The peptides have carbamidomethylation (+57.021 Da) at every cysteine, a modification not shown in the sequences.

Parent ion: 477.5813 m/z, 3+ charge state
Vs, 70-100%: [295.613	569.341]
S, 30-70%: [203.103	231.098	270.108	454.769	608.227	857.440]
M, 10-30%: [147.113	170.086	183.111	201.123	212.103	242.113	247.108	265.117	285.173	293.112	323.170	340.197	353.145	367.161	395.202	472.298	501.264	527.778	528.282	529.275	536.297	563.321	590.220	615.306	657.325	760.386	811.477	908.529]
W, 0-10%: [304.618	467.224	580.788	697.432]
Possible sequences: {"TEEYPNKPPTVR": "very strong"}
Chemical formula: C63H99N17O21 | Calculated mass: 1429.7201 Da | Intensity explained: 35% | Protein match: Ubiquitin-conjugating enzyme E2 A (UBE2A, P49459) | Protein's organism: Homo sapiens | Neutral mass: 1429.722 Da | Residues the ladder does not order: T1-E2, P8-R12
Labelled peaks:
m/z 203.103: a2
m/z 231.098: b2
m/z 285.173: y5²⁺
m/z 340.197: internal PNK
m/z 454.769: y8²⁺
m/z 536.297: y9²⁺
m/z 569.341: y5
m/z 697.432: y6
m/z 811.477: y7
m/z 908.529: y8

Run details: The sample was prepared from Homo sapiens. Method used for fragmentation: HCD.